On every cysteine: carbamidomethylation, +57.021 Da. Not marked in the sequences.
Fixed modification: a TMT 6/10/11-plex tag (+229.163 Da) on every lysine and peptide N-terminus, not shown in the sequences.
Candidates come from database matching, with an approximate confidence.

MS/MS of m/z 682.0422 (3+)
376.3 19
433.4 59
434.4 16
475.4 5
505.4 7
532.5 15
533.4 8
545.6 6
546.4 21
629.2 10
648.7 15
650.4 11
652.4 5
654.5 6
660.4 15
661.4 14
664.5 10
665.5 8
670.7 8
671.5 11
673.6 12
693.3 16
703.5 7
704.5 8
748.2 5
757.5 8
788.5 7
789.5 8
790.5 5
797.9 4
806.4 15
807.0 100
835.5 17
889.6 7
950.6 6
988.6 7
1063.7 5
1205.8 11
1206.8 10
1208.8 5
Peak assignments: 376.3 (y1), 433.4 (y2), 532.5 (y3), 660.4 (y4), 889.6 (y7), 693.3 (b12^2), 671.5 (b5-H2O), 629.2 (y10^2 or b10^2), 434.4 (y2 13C)
Peptide call: VSAN[+0.9840]SVYGFTGAQVGK
Posterior probability: 0.35
Alternatives: VSANSVYGFTGAQ[+0.9840]VGK (0.15)
The peaks do not settle the modification site.
Observed mass: 2043.105 Da

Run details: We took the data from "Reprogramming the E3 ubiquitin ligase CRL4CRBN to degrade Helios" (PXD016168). Biological source: Homo sapiens. Sample details: run type: fraction series; strain: Jurkat; material: cells; health: T-cell acute lymphoblastic leukemia cell line; time: 4 hours; tmt channels: vehicle (DMSO) x3, ALV1 1 µM, ALV2 1 µM; fraction: 12. The enzyme used for digestion was trypsin. These are CID spectra acquired on Orbitrap Fusion Lumos. Expect fragment mass errors of up to 0.5 m/z.